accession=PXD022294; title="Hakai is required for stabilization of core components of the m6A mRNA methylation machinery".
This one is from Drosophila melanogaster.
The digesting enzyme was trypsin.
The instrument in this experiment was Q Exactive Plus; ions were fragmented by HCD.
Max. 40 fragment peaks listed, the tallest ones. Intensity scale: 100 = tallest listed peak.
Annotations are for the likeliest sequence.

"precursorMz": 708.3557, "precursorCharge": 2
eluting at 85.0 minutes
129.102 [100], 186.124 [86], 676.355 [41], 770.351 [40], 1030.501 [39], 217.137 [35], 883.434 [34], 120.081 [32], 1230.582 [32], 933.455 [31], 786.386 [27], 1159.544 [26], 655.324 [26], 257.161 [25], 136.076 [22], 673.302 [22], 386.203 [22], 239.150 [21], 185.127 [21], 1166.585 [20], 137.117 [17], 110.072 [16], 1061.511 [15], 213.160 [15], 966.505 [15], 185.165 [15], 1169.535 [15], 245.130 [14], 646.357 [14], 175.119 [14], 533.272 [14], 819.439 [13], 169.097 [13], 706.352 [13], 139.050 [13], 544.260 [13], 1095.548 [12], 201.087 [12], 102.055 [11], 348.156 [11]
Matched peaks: y1 at 175.119; y5 at 655.324; y6 at 770.351; y7 at 883.434; y8 at 1030.501; y9 at 1159.544; y10 at 1230.582; b2 at 186.124; b3 at 257.161; b4 at 386.203; b5 at 533.272; b6 at 646.357; y6-CH4SO at 706.352; y7-CH4SO at 819.439; y8-CH4SO at 966.505; y9-CH4SO at 1095.548; y10-CH4SO at 1166.585; b2-NH3 at 169.097; b3-H2O at 239.150; prec-CH4SO 2+ at 676.355; AE internal at 201.087; AEF internal at 348.156; imm. E at 102.055; imm. F at 120.081
Call: GKAEFLDSVM(+15.99)FR
Confidence in the match: almost certain, 99%
Close rivals: n/a
Mods: oxidation on M10
Mass error: +3.8 ppm
Intensity explained: 60%
Bonds covered: 7 of 11
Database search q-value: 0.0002
Measured neutral mass: 1414.697 Da
Order not shown by the fragments: G1-K2, S8-F11